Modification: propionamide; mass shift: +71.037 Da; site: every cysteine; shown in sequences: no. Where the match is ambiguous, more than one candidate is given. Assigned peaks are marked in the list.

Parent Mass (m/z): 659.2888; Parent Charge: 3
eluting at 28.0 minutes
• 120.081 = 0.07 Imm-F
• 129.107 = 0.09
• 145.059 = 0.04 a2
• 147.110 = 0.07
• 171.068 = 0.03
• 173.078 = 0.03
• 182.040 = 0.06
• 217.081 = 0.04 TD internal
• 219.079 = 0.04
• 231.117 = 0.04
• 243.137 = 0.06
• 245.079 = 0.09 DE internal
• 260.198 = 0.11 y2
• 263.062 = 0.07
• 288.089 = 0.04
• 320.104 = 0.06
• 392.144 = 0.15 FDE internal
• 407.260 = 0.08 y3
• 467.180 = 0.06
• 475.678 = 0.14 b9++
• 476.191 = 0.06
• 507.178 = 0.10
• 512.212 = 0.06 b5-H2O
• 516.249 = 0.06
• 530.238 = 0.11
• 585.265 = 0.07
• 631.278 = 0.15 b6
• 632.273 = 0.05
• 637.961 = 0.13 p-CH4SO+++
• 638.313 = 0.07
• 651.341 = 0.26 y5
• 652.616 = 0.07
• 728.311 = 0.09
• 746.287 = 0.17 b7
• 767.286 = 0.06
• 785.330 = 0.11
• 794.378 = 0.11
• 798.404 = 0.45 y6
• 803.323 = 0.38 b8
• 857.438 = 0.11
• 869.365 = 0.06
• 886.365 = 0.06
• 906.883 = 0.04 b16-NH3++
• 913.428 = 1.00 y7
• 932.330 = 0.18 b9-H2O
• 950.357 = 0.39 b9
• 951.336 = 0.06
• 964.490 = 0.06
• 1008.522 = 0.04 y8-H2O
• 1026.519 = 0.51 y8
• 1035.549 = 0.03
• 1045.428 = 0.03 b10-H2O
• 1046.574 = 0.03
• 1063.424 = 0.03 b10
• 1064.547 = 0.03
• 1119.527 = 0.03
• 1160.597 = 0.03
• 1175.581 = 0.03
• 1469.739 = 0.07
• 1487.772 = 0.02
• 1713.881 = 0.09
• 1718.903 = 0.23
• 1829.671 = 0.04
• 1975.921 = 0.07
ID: DGDKNTDGM[Oxidation]LDFDEFLK
Est. probability: 99%
Runners-up: none close
Mods: oxidation on M9
Formula: C84H126N20O33S
Error: -3.6 ppm
Share of listed intensity explained: 63%
Bond coverage: 9 of 16
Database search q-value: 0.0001
Protein match: Troponin C, skeletal muscle (tnnc2.2, A0A8C4NRD4)
Protein positions: 138-154
Species: Dicentrarchus labrax
Residues whose order the peaks leave open: D1-T6, D13-E14, L16-K17

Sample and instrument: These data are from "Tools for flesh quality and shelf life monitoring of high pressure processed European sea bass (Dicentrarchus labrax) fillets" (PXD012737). The sample derives from Dicentrarchus labrax. Digestion protease: trypsin. For these measurements the instrument was TripleTOF 5600.